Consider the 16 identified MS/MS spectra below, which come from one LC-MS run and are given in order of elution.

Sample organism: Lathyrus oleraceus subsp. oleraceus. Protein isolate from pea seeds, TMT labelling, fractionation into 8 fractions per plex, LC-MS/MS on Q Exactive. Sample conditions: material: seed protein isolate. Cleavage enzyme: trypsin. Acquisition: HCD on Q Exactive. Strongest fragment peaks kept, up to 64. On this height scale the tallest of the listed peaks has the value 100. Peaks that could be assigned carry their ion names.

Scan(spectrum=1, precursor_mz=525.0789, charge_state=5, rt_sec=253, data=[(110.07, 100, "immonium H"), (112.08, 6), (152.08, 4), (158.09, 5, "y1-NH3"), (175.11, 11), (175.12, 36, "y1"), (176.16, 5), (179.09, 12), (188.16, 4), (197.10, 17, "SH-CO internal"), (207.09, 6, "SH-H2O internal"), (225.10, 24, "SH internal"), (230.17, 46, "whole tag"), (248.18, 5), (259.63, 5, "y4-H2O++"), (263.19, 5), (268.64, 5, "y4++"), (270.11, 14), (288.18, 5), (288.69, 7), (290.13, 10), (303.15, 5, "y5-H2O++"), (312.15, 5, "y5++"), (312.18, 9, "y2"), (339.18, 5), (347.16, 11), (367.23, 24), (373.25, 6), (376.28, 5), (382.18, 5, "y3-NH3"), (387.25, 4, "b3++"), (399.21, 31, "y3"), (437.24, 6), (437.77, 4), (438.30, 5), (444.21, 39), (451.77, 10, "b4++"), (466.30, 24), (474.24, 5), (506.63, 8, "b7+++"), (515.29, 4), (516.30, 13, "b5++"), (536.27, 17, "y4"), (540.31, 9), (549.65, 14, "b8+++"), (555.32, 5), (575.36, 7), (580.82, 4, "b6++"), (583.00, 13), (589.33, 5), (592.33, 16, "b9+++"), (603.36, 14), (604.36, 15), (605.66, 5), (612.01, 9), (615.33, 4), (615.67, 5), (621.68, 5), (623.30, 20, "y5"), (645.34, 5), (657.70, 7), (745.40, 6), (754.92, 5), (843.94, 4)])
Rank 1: [TMT6plex]-GK[TMT6plex]EEEEK[TMT6plex]EQSHSHSHR, 0.99
Modifications: a TMT 6/10/11-plex tag on the N-terminus, a TMT 6/10/11-plex tag on K2 and a TMT 6/10/11-plex tag on K7 | Residues whose order the peaks leave open: G1-E3, S10-H11

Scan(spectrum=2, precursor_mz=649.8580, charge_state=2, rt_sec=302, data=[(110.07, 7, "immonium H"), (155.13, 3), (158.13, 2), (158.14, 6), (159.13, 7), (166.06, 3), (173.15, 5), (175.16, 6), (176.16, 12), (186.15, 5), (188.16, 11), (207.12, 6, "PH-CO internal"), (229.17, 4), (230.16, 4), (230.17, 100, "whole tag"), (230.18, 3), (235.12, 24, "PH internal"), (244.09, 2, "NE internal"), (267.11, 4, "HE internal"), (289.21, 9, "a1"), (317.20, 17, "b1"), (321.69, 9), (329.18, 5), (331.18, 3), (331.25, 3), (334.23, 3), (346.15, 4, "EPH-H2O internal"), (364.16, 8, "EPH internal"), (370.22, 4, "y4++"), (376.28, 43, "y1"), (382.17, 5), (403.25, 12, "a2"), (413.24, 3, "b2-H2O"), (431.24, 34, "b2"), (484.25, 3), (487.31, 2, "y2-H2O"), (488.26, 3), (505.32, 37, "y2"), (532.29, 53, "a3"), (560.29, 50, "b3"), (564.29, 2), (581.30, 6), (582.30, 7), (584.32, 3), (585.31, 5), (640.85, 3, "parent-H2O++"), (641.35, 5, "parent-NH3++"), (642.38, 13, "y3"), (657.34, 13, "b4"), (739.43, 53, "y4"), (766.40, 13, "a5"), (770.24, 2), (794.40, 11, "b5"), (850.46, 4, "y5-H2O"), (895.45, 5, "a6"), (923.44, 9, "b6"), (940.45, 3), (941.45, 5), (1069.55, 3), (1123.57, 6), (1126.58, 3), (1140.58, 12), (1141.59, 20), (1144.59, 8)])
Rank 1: [TMT6plex]-SNEPHEK[TMT6plex], 0.99
Modifications: a TMT 6/10/11-plex tag on the N-terminus and a TMT 6/10/11-plex tag on K7 | Protein match: Late embryogenesis abundant protein ECP63-like domain-containing protein (KIW84_031478, A0A9D4XRX4) | Residues whose order the peaks leave open: none

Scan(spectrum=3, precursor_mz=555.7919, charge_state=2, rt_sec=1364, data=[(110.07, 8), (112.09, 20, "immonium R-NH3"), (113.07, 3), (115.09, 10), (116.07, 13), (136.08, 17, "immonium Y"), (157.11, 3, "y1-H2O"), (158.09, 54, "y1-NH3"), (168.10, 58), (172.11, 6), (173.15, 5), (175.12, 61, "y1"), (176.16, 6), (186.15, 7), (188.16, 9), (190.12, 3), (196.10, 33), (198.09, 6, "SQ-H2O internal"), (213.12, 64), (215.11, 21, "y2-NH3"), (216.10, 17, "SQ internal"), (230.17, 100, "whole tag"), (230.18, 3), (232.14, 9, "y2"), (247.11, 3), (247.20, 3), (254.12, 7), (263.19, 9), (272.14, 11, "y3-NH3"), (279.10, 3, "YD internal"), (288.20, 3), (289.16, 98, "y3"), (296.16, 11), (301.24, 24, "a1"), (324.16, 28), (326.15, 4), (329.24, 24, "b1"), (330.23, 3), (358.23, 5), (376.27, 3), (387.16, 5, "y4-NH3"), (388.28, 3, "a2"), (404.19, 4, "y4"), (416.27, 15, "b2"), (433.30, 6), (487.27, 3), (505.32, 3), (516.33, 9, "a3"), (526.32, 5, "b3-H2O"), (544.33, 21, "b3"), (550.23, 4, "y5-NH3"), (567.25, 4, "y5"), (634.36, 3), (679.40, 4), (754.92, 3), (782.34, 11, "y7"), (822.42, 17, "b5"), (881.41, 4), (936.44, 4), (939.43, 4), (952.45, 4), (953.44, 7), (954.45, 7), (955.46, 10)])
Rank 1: [TMT6plex]-VSQYDGGR, 0.99
Modifications: a TMT 6/10/11-plex tag on the N-terminus | Protein match: Protein disulfide-isomerase (KIW84_052612, A0A9D4WP68) | Residues whose order the peaks leave open: none

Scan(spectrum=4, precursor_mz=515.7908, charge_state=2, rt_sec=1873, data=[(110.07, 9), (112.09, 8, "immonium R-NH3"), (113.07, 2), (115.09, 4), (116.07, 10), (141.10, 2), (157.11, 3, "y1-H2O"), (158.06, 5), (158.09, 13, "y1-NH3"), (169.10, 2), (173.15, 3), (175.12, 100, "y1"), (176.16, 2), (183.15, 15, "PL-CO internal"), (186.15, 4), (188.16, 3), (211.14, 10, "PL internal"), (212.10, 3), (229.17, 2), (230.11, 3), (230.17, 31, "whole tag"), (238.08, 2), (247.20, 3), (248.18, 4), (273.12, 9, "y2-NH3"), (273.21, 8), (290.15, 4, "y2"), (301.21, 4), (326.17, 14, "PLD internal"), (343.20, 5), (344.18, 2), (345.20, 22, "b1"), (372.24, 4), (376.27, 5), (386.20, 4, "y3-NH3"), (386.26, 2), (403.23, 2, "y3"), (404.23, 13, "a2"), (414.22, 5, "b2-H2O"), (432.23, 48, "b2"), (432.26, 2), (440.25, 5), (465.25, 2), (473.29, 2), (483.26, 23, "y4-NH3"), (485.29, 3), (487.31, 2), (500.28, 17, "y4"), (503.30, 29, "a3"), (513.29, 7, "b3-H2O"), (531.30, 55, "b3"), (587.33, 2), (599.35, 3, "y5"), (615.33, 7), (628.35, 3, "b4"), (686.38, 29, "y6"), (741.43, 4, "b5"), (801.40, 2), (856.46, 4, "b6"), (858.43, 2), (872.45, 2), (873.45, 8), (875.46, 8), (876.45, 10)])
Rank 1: [TMT6plex]-DSVPLDR, 0.99
Modifications: a TMT 6/10/11-plex tag on the N-terminus | Protein match: Annexin (KIW84_022274, A0A9D4YC37) | Residues whose order the peaks leave open: none

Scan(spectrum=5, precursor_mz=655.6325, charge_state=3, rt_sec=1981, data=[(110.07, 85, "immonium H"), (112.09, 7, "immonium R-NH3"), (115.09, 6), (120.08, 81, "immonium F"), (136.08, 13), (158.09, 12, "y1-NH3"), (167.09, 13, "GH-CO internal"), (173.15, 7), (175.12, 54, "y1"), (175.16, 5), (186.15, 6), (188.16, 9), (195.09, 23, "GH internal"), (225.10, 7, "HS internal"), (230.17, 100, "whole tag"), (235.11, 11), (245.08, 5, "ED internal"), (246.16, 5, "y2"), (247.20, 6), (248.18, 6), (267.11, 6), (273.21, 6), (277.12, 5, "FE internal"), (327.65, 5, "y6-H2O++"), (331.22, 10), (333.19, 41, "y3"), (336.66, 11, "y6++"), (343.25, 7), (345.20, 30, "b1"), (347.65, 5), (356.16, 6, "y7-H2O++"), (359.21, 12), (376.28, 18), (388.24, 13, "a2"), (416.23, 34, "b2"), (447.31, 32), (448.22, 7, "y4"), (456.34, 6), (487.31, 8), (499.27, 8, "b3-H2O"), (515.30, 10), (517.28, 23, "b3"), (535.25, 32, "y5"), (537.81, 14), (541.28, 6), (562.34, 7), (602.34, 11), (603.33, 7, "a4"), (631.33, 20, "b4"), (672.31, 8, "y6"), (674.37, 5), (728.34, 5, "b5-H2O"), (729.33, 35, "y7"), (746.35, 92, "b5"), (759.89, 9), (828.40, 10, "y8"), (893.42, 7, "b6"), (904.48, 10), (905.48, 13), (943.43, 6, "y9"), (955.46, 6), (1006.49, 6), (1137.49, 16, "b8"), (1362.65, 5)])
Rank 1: [TMT6plex]-DATNDFEDVGHSDSAR, 0.99
Modifications: a TMT 6/10/11-plex tag on the N-terminus | Protein match: Cytochrome b5 isoform E (KIW84_052304, A0A9D4WMB3) | Residues whose order the peaks leave open: none

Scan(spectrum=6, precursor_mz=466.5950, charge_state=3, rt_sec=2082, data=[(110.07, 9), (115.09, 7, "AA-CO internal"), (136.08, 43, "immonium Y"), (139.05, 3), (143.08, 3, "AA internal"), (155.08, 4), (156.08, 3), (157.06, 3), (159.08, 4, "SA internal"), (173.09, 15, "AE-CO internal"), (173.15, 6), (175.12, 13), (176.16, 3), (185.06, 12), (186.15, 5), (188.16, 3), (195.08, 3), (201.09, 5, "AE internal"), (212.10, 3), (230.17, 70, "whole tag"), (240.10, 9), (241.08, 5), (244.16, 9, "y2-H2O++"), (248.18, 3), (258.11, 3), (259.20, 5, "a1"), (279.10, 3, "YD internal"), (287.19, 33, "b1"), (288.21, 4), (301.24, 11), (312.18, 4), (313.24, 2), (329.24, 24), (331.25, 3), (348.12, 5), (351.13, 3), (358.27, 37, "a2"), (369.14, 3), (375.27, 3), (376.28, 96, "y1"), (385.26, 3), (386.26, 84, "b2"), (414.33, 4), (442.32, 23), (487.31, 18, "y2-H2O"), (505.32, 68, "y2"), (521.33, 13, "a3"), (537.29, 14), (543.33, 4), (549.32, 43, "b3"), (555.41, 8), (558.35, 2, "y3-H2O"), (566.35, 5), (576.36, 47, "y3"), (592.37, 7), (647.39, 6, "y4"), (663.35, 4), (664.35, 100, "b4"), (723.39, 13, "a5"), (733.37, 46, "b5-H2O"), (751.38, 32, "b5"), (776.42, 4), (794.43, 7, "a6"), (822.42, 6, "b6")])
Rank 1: [TMT6plex]-GVYDSAAEK[TMT6plex], 0.99
Modifications: a TMT 6/10/11-plex tag on the N-terminus and a TMT 6/10/11-plex tag on K9 | Protein match: Late embryogenesis abundant protein ECP63-like domain-containing protein (KIW84_062107, A0A9D5A5D8) | Residues whose order the peaks leave open: none

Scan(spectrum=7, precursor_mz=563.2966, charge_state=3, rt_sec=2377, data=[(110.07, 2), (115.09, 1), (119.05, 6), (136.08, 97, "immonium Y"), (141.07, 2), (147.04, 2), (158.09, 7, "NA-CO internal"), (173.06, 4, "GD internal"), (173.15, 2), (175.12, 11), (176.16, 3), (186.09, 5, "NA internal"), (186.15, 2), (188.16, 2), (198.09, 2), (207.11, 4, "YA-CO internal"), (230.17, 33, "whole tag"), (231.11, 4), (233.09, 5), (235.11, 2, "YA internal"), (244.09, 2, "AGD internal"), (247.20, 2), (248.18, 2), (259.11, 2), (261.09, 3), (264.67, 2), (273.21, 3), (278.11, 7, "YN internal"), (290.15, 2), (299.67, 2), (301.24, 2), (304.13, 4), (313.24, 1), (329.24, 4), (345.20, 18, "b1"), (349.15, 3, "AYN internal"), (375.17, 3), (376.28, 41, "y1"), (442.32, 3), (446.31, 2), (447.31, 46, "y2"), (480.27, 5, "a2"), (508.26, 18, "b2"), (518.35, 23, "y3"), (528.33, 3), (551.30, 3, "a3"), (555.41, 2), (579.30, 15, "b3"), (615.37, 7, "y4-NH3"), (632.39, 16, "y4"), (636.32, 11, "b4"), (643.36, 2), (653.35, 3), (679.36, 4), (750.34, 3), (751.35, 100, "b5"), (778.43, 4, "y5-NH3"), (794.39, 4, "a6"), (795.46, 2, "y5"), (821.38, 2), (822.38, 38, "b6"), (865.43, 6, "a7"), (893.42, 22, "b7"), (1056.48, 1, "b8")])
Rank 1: [TMT6plex]-DYAGDAAYNAAK[TMT6plex], 0.99
Modifications: a TMT 6/10/11-plex tag on the N-terminus and a TMT 6/10/11-plex tag on K12 | Protein match: Uncharacterized protein (KIW84_040763, A0A9D5AKI1) | Residues whose order the peaks leave open: none

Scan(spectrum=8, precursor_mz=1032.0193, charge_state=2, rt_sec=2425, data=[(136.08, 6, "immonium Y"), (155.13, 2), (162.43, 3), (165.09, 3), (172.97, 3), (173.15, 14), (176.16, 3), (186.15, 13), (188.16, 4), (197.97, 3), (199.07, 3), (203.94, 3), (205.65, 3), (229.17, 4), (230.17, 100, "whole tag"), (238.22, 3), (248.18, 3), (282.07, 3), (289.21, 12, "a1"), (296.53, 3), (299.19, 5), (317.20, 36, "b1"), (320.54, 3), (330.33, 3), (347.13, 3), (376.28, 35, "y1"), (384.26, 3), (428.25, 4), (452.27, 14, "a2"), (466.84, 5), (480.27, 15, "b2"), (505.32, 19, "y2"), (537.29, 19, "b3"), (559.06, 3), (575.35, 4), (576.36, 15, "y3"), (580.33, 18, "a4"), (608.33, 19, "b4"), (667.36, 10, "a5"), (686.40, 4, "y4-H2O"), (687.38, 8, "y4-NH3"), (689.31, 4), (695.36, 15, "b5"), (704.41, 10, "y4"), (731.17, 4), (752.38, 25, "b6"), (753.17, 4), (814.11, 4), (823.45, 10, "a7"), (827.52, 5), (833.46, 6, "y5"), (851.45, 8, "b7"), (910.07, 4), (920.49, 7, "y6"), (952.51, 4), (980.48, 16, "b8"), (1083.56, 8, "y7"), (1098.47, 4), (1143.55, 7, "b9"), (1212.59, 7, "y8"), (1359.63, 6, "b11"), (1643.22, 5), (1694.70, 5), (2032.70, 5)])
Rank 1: [TMT6plex]-SYGASGVEYSEQAEK[TMT6plex], 0.99
Modifications: a TMT 6/10/11-plex tag on the N-terminus and a TMT 6/10/11-plex tag on K15 | Protein match: formate--tetrahydrofolate ligase (KIW84_066450, A0A9D4WI23) | Residues whose order the peaks leave open: none

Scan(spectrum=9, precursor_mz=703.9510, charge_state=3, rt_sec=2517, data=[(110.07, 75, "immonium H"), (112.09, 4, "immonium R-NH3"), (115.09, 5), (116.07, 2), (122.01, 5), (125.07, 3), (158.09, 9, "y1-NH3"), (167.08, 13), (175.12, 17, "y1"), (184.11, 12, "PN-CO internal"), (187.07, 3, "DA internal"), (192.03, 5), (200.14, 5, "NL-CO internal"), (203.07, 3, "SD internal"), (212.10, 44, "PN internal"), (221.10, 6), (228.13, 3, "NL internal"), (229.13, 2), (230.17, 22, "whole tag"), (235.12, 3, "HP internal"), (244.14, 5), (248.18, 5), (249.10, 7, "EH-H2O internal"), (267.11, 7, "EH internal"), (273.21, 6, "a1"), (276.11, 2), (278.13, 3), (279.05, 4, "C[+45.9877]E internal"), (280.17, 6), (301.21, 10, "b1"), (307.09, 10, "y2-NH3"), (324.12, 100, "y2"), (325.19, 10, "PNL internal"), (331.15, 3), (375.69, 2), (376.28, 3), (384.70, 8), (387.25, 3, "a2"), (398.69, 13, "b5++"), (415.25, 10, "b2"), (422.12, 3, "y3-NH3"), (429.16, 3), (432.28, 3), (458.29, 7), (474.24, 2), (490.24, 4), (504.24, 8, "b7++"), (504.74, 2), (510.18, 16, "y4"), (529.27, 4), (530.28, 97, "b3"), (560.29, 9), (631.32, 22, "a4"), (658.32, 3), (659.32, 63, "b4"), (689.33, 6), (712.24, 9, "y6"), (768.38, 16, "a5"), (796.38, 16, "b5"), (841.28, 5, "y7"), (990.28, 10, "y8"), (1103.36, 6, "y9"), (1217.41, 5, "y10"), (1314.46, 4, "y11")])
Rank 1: [+229.1629]-ANDEHPNLC[+45.9877]ESDADC[+45.9877]R, 0.90

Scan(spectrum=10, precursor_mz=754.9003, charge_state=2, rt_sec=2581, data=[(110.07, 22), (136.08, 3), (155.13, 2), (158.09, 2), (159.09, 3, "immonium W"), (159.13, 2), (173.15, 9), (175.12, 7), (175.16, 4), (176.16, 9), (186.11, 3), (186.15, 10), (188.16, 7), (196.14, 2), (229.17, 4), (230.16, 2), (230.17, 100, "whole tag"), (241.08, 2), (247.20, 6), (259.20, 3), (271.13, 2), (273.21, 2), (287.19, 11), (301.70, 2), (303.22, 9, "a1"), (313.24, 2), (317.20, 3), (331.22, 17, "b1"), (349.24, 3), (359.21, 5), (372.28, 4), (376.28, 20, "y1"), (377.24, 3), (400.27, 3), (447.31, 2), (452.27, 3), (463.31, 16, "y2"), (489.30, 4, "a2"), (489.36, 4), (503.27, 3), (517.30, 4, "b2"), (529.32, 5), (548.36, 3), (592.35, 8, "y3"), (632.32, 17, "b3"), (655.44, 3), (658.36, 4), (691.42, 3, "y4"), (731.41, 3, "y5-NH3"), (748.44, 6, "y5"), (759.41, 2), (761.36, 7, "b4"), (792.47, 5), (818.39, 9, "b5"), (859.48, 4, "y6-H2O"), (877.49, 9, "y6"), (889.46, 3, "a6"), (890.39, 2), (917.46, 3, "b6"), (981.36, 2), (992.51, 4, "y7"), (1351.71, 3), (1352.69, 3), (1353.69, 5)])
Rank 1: [TMT6plex]-TWDEGVESK[TMT6plex], 0.90
Modifications: a TMT 6/10/11-plex tag on the N-terminus and a TMT 6/10/11-plex tag on K9 | Residues whose order the peaks leave open: none

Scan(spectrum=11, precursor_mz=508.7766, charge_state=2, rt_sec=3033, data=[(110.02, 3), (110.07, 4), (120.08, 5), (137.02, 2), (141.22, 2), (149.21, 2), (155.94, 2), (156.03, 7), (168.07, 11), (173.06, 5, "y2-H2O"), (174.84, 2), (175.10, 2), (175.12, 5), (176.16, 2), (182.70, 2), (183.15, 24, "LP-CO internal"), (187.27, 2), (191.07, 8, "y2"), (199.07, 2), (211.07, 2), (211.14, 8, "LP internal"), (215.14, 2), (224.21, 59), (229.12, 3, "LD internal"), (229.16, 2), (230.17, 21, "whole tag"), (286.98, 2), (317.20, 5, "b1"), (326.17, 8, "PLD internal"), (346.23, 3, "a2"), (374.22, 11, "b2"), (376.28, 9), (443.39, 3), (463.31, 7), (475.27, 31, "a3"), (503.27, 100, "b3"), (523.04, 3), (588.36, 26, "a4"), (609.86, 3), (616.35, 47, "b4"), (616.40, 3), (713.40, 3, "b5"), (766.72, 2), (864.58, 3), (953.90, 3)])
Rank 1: [TMT6plex]-SGELPLDG, 0.98
Modifications: a TMT 6/10/11-plex tag on the N-terminus | Protein match: Peptidyl-prolyl cis-trans isomerase (KIW84_064279, A0A9D4WB51) | Residues whose order the peaks leave open: D7-G8

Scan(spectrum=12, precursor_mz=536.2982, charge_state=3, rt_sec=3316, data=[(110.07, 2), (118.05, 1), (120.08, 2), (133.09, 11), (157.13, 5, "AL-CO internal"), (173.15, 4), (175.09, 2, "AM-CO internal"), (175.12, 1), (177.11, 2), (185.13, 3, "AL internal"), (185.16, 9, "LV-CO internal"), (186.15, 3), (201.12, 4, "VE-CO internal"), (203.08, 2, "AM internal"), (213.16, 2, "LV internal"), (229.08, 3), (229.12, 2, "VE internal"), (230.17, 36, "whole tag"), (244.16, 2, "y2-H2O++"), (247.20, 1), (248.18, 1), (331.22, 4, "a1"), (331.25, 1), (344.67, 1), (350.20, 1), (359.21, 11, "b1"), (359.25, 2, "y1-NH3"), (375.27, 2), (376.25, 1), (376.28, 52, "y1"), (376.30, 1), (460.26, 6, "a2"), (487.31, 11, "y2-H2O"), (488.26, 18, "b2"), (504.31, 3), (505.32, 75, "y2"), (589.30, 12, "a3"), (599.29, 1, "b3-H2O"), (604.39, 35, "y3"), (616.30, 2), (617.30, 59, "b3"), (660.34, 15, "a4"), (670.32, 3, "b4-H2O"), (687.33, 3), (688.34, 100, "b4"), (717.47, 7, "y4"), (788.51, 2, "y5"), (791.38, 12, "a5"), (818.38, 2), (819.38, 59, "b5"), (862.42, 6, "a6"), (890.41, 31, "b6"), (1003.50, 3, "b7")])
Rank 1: [TMT6plex]-EEEAMALVEK[TMT6plex], 0.99
Modifications: a TMT 6/10/11-plex tag on the N-terminus and a TMT 6/10/11-plex tag on K10 | Protein match: Cytochrome P450 71A1 (KIW84_053466, A0A9D4WSV0) | Residues whose order the peaks leave open: none

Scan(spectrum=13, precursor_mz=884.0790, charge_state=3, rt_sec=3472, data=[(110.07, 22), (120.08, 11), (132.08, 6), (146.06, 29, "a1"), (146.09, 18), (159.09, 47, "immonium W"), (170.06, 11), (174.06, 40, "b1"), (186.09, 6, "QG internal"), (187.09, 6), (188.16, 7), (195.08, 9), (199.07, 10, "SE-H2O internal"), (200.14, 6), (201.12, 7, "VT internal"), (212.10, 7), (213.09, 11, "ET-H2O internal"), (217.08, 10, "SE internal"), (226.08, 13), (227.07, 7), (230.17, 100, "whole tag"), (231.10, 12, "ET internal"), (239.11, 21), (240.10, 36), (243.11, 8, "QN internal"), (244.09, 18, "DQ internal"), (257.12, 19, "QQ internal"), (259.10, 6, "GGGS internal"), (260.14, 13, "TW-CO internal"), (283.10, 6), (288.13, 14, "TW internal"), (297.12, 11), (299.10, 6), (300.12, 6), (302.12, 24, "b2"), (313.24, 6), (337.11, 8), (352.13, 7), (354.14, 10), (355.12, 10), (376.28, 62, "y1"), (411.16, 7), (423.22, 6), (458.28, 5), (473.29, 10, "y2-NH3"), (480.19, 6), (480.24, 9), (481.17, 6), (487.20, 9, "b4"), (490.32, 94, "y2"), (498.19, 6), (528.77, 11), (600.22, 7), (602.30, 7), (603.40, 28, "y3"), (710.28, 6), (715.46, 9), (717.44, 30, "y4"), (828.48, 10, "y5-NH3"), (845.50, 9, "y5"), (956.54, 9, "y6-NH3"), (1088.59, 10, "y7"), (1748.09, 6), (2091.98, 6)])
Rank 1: [Acetyl]-MQQGGGSETEVTWEDQQNINK[TMT6plex], 0.90
Modifications: acetylation on the N-terminus and a TMT 6/10/11-plex tag on K21 | Protein match: Prefoldin subunit 4 (KIW84_063926, A0A9D4WCY2) | Residues whose order the peaks leave open: Q3-G4, G5-E14, D15-Q16

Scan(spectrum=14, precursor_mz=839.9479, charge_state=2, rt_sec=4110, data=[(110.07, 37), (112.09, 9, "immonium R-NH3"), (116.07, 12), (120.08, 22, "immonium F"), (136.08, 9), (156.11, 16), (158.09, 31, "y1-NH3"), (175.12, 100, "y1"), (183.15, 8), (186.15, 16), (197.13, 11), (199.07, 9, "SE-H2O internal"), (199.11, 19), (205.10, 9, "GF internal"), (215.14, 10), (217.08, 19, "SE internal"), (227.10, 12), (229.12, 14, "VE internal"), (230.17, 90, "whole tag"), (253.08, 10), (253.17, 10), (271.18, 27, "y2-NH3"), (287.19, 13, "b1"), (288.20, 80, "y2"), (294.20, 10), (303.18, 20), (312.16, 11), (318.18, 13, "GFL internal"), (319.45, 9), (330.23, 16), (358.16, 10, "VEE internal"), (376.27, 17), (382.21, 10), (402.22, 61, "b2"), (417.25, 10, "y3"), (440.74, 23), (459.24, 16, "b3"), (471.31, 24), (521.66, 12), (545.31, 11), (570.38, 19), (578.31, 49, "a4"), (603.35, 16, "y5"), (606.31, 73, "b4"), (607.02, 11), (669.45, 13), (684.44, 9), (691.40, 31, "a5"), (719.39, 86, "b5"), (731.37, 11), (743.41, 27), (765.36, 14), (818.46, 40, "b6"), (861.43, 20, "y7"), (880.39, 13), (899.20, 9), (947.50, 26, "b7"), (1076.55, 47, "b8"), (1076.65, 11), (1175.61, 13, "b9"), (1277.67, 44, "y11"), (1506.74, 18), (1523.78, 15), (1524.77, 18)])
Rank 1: [TMT6plex]-GDGFLVEEVSELR, 0.99
Modifications: a TMT 6/10/11-plex tag on the N-terminus | Protein match: Auxin transport protein BIG (KIW84_036161, A0A9D4Y3L3) | Residues whose order the peaks leave open: none

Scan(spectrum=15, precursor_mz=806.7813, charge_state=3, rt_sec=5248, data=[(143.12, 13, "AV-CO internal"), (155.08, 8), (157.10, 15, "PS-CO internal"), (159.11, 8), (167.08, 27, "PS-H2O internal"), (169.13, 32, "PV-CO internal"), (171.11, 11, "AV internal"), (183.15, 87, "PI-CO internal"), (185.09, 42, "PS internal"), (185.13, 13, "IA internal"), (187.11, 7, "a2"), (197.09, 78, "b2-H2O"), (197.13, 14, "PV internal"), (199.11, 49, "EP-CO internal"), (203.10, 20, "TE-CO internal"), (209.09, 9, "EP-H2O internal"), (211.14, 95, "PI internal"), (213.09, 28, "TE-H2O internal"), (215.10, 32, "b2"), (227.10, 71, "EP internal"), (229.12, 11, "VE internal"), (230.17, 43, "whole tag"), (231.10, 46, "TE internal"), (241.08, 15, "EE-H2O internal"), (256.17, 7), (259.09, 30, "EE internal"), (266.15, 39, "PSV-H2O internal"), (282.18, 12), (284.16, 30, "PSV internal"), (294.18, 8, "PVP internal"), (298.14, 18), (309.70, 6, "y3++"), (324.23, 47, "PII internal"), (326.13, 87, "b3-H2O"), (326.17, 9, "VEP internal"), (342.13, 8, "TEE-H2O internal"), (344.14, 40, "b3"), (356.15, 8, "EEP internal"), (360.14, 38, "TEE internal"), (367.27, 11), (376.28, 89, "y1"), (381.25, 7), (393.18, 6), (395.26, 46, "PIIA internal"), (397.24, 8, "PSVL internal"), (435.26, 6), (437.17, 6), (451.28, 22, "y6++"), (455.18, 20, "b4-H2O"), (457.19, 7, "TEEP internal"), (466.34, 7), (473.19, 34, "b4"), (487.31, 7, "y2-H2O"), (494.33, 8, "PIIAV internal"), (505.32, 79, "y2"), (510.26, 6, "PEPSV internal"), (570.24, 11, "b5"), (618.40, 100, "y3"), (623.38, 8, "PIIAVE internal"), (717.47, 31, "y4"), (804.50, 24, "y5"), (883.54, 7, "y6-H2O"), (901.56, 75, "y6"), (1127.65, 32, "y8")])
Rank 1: [Acetyl]-ATEEPIIAVEPVPEPSVLEK[TMT6plex], 0.99
Modifications: acetylation on the N-terminus and a TMT 6/10/11-plex tag on K20 | Protein match: Histone H1 subtype 5 (His5, G8YZG9) | Residues whose order the peaks leave open: A1-T2, I6-V12, P13-E14

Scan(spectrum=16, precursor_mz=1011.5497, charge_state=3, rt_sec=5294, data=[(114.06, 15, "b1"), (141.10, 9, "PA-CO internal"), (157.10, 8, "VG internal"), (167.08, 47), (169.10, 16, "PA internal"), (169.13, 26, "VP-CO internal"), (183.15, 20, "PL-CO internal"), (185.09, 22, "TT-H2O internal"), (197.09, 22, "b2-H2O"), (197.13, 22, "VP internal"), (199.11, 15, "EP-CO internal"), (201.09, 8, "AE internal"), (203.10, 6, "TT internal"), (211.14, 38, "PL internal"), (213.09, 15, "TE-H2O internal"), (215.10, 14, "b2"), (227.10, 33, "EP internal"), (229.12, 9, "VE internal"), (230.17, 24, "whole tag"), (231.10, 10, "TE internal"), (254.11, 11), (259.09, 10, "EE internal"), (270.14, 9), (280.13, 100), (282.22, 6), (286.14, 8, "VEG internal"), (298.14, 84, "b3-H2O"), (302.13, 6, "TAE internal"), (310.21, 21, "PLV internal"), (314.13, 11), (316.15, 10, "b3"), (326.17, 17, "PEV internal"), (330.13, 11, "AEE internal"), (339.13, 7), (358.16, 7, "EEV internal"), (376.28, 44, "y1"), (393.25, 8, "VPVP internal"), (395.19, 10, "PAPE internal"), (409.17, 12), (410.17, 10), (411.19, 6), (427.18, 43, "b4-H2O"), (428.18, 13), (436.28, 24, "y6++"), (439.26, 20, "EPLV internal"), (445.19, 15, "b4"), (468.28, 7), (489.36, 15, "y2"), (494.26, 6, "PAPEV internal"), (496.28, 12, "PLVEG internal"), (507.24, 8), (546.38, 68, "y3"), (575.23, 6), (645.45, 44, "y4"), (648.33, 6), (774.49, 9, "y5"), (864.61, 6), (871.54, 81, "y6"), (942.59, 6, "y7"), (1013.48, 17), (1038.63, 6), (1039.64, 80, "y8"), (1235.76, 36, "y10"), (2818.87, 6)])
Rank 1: [Acetyl]-ATTEPLVEGSTAEEVAAVPVPAPEVGLK[TMT6plex], 0.90
Modifications: acetylation on the N-terminus and a TMT 6/10/11-plex tag on K28 | Residues whose order the peaks leave open: P5-V18, P19-V20